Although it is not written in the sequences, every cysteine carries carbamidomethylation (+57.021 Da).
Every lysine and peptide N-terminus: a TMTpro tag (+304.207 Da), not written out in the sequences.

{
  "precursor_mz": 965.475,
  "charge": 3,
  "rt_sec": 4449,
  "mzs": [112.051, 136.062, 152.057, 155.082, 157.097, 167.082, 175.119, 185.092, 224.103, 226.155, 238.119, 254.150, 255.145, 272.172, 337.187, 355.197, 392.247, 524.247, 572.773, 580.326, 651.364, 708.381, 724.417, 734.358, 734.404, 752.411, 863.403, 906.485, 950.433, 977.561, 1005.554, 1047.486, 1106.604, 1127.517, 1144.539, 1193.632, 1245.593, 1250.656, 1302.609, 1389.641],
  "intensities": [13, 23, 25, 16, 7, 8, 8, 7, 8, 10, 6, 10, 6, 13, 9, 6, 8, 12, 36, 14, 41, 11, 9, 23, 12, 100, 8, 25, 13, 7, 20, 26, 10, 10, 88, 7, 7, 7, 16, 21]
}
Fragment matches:
mz,ion
175.119,y1 +R
272.172,y2 +P
734.358,y8
863.403,y9 +E
950.433,y10 +S
1047.486,y11 +P
524.247,y11²⁺
1144.539,y12 +P
572.773,y12²⁺
1245.593,y13 +T
1302.609,y14 +G
1389.641,y15 +S
392.247,b1 +S
580.326,b3 +ST
651.364,b4 +A
752.411,b5 +T
906.485,b7 +PG
1005.554,b8 +V
1106.604,b9 +T
1193.632,b10 +S
1250.656,b11 +G
255.145,y2-NH3
1127.517,y12-NH3
734.404,b5-H2O
724.417,a5
977.561,a8
155.082,int PG
157.097,int GV
167.082,int PS-H2O
185.092,int PS
254.150,int PGV
355.197,int TPGV
What it could be:
- SSTATPGVTSGPSASGTPPSEGGGGSFPR - near certain, 99%
Modifications: only the fixed ones | Formula: C115[13C]7H193N33[15N]2O46 | Intensity explained: 85% | Cleavages seen: 19 of 28 | Source protein: Ral guanine nucleotide dissociation stimulator-like 2 (RGL2, O15211) | Location: 736-764 | Protein's organism: Homo sapiens | Order not shown by the fragments: S2-T3, P6-G7, P12-A14, G22-F27

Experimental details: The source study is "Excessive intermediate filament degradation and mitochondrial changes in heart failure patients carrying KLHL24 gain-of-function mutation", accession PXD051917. Source organism: Homo sapiens. Proteolytic enzyme: trypsin. Spectra were acquired by HCD fragmentation; the instrument was Orbitrap Exploris 480.